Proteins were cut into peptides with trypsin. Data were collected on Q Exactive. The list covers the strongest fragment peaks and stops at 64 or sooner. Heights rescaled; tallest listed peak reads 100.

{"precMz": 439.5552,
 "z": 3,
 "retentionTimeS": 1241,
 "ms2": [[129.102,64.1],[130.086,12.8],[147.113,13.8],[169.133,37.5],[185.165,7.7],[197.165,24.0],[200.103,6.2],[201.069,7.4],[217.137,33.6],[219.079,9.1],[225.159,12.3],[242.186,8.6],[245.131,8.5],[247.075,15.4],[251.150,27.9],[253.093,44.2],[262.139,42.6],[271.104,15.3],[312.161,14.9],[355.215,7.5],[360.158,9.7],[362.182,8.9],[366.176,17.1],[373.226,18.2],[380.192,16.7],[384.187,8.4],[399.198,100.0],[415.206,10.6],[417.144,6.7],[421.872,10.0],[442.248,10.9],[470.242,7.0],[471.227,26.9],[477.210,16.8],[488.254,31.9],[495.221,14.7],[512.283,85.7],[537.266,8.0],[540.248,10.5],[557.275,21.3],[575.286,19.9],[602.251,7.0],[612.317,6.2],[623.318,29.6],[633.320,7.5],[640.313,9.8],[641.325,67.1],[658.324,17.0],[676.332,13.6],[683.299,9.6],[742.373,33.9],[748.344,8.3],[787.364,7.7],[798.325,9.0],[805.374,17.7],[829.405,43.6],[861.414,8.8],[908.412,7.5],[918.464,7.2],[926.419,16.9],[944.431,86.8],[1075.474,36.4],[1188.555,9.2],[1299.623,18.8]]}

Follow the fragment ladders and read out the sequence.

From precursor m/z 439.5552 and charge 3+, the neutral mass comes to 1315.644 Da.

y ions, from the C-terminus, starting at water plus a proton (19.018):
y1 147.113: +128.095 = K
y2 262.139: +115.026 = D
y3 399.198: +137.059 = H
y4 512.283: +113.085 = L/I
y5 641.325: +129.042 = E
y6 742.373: +101.048 = T
y7 829.405: +87.032 = S
y8 944.431: +115.026 = D
y9 1075.474: +131.043 = M
y10 1188.555: +113.081 = L/I
Final y -> MH+: 128.10 = K

b series | from N-terminus | start H+ (1.007):
b2 242.186: +241.179 = a gap that may be K + L/I (this step gives no order)
b3 373.226: +131.040 = M
b4 488.254: +115.028 = D
b5 575.286: +87.032 = S
b6 676.332: +101.046 = T
b7 805.374: +129.042 = E
b8 918.464: +113.090 = L/I
MH+ minus water minus the last b ion: 380.18 = a gap of unknown composition

The peptide comes out as KLMDSTELHDK, calculated mass 1315.644 Da. The masses do not tell L from I, so that choice is not read from the ladders.

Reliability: 0.99
Peak annotations: 147.113 = y1; 262.139 = y2; 399.198 = y3; 200.103 = y3(2+); 512.283 = y4; 641.325 = y5; 742.373 = y6; 829.405 = y7; 415.206 = y7(2+); 944.431 = y8; 1075.474 = y9; 1188.555 = y10; 242.186 = b2; 373.226 = b3; 488.254 = b4; 575.286 = b5; 676.332 = b6; 805.374 = b7; 918.464 = b8; 129.102 = y1-H2O; 130.086 = y1-NH3; 623.318 = y5-H2O; 312.161 = y5-H2O(2+); 926.419 = y8-H2O; 225.159 = b2-NH3; 355.215 = b3-H2O; 470.242 = b4-H2O; 471.227 = b4-NH3; 557.275 = b5-H2O; 658.324 = b6-H2O; 787.364 = b7-H2O; 217.137 = internal-LM-CO; 219.079 = internal-MD-CO; 245.131 = internal-LM; 247.075 = internal-MD; 251.150 = internal-LH; 253.093 = internal-HD; 360.158 = internal-LMD; 362.182 = internal-ELH-H2O; 366.176 = internal-LHD; 380.192 = internal-ELH; 495.221 = internal-ELHD